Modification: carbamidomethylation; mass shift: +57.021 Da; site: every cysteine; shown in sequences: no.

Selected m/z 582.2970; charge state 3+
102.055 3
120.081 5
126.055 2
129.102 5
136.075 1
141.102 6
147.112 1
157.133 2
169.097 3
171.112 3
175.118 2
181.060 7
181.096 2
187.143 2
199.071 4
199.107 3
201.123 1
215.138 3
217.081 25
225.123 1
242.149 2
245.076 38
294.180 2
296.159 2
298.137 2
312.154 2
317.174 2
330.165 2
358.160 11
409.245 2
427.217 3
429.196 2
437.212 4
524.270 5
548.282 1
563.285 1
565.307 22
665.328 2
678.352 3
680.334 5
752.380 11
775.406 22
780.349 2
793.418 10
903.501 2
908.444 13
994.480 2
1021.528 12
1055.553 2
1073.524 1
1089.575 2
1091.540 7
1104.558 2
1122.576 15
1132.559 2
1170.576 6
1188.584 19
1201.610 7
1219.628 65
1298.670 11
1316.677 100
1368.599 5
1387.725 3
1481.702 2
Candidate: DELAPPTLDLDFRDK
Assignment confidence: 0.99
Modifications: none
Formula: C77H121N19O27
Monoisotopic mass: 1743.8679 Da
Precursor error: +0.7 ppm
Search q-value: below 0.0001
Protein match: Titin (Ttn, A2ASS6)
Location: 18602-18616
Protein's organism: Mus musculus
Stretches of unproven order: D1-E2, F12-D14
Ions assigned: 147.112: y1, 565.307: y4, 680.334: y5, 793.418: y6, 908.444: y7, 1021.528: y8, 1122.576: y9, 1219.628: y10, 1316.677: y11, 1387.725: y12, 245.076: b2, 358.160: b3, 429.196: b4, 129.102: y1-H2O, 548.282: y4-NH3, 775.406: y6-H2O, 1104.558: y9-H2O, 1201.610: y10-H2O, 1298.670: y11-H2O, 217.081: a2, 330.165: a3, 141.102: int AP-CO, 169.097: int AP, 171.112: int PT-CO, 181.096: int PT-H2O, 187.143: int TL-CO, 199.107: int PT, 215.138: int TL, 296.159: int PPT, 409.245: int PPTL, 427.217: int PTLD, 524.270: int PPTLD, 102.055: imm. E, 120.081: imm. F

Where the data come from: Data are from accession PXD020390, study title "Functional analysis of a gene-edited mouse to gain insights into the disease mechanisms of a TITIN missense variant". The sample was sourced from Mus musculus. Sample conditions: material: heart. The protease here was trypsin. Mass spectrometer used: Q Exactive.